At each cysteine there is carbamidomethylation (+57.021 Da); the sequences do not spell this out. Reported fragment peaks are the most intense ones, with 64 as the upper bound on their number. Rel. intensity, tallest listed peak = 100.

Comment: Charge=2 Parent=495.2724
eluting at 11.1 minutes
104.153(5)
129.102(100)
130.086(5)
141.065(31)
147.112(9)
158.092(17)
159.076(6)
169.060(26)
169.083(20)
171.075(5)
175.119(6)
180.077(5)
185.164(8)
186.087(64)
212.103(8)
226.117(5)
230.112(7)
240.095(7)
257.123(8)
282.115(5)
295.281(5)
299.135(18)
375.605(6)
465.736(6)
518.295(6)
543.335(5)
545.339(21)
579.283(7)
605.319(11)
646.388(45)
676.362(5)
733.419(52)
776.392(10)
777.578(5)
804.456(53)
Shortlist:
1. ANASTIERK 0.99
Elemental formula: C40H72N14O15; Calculated mass: 988.5302 Da; Intensity explained: 74%; Backbone bonds with an ion: 5 of 8; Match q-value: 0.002; Source protein: Large ribosomal subunit protein uL13 (rplM, P70974); Organism: Bacillus subtilis; Measured neutral mass: 988.530 Da; Peptide ends: one end was not made by the enzyme; Stretches of unproven order: A1-N2, I6-R8
Annotated peaks:
129.102 y1-H2O
186.087 b2
804.456 y7
733.419 y6
646.388 y5
141.065 internal AS-H2O
169.060 b2-NH3
545.339 y4
158.092 a2
147.112 y1
257.123 b3
240.095 b3-NH3
159.076 internal AS
130.086 y1-NH3

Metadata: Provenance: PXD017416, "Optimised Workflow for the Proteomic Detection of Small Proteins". The sample under study is from Bacillus subtilis subsp. subtilis str. 168. Sample conditions: strain: 168 trp+; material: cells (intracellular proteins); extract: Lys-C digest; method: Q Exactive, HCD. Ions fragmented via HCD.